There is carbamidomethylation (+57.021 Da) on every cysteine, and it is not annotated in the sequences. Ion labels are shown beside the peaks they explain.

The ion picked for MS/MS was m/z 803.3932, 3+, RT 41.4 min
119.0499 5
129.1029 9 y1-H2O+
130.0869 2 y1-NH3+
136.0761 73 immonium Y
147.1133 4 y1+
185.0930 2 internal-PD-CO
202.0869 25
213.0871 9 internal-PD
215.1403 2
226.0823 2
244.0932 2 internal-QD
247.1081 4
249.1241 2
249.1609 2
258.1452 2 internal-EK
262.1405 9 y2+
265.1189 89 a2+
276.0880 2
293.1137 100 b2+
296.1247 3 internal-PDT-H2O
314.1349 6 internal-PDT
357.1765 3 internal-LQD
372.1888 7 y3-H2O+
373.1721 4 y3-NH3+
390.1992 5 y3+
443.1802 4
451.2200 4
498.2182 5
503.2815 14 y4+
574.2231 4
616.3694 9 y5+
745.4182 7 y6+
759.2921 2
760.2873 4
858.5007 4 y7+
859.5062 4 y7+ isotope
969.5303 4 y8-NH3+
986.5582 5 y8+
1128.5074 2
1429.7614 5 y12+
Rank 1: YEIPDTQMADEKQLEILQDK isolated at M+1
P(correct): 70%
Other candidates: YEIPDTQ[Deamidated]MADEKQLEILQDK - 15%
A deamidated peptide is hard to tell from a heavier isotope of the unmodified one.
From protein: Acid-sensing ion channel 1 (ASIC1, P78348) | Position in protein: 122-141 | Taxon: Homo sapiens | Observed mass: 2407.158 Da (M+1 peak)

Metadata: Sample from Homo sapiens. The sample was digested using trypsin. Spectra were acquired by HCD fragmentation.